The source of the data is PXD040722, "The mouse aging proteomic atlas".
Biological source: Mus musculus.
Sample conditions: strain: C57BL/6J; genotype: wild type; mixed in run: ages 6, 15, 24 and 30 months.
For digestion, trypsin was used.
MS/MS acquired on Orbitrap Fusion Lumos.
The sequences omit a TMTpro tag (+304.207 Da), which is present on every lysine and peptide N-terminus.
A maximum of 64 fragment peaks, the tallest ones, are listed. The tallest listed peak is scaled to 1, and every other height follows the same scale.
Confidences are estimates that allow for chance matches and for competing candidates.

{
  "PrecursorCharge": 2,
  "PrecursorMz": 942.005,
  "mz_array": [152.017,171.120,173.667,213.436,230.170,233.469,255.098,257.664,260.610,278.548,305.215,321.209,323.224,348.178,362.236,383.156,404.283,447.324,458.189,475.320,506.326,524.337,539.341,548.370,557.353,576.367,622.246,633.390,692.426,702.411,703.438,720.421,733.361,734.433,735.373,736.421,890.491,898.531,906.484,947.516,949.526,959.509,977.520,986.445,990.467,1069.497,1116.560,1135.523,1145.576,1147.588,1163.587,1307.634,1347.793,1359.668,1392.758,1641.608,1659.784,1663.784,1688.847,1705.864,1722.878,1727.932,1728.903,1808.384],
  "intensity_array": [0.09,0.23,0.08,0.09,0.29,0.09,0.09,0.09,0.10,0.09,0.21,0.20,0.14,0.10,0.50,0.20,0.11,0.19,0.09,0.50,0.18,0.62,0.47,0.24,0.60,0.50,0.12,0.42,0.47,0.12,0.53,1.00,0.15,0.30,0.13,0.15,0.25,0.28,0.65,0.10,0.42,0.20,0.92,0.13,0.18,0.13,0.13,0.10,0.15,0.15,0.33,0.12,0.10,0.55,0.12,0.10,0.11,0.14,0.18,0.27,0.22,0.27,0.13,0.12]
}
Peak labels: nothing assigned
Best candidate: unidentified
Neutral mass: 1881.995 Da